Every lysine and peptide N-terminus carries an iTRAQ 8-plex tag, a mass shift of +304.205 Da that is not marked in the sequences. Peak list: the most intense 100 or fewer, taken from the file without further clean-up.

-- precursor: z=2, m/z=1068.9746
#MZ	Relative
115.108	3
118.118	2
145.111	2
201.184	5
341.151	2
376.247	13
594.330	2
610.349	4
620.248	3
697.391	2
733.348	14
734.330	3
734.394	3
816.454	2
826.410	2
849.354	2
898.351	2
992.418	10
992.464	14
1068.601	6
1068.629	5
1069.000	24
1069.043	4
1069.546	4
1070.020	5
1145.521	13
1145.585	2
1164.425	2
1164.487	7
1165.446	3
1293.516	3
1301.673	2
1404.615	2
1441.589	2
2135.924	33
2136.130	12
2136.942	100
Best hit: AYASFEGN(+0.98)GSDGGSRDEL
Est. probability: 0.90
Other contenders: none
Molecular formula: C82[13C]7H133N24[15N]O36
Precursor error: -9.5 ppm
Matched intensity: 23%
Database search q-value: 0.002
Precursor neutral mass: 2135.935 Da
Order not fixed by the main ion series: Y2-A3, G7-N8, G9-D11, G12-L18
Explained peaks: 733.348 [y7], 992.418 [y10], 1164.487 [y12], 1293.516 [y13], 376.247 [b1], 610.349 [b3], 697.391 [b4], 1145.521 [b8], 1404.615 [b11], 115.108 [tag reporter], 118.118 [tag reporter]

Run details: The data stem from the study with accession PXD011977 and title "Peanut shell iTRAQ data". The sample derives from Arachis hypogaea. Sample details: run type: fraction series; material: shell; extract: high-pH reversed-phase peptide fraction; itraq channels: mixed treatment conditions. The proteins were cleaved with trypsin. The peptides were measured on TripleTOF 5600.